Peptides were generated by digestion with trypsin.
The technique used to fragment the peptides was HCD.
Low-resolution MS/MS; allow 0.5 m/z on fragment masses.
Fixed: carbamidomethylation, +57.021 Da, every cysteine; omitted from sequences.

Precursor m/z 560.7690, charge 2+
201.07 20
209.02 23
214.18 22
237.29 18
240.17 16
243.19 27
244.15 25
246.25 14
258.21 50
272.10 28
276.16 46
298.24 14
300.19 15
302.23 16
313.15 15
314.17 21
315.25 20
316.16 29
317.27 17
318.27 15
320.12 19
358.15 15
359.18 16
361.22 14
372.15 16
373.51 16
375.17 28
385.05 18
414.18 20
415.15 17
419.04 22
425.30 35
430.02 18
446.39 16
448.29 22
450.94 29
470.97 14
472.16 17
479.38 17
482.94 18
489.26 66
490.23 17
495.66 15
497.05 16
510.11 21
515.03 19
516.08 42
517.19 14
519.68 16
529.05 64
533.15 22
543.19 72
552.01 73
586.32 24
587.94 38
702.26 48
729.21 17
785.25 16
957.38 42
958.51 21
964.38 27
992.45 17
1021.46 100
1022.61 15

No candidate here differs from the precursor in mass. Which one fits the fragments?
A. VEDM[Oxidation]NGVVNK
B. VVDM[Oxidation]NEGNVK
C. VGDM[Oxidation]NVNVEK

Option: C; peptide: VGDM[Oxidation]NVNVEK.

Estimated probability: 0.99
Interpreted peaks:
276.16 → y2
375.17 → y3
489.26 → y4
702.26 → y6
425.30 → y7^2+
964.38 → y8
1021.46 → y9
272.10 → b3
419.04 → b4
533.15 → b5
358.15 → y3-NH3
472.16 → y4-NH3
729.21 → b7-NH3
957.38 → b9-NH3
552.01 → precursor-H2O^2+
490.23 → y4 iso1
958.51 → b9-NH3 iso1
1022.61 → y9 iso1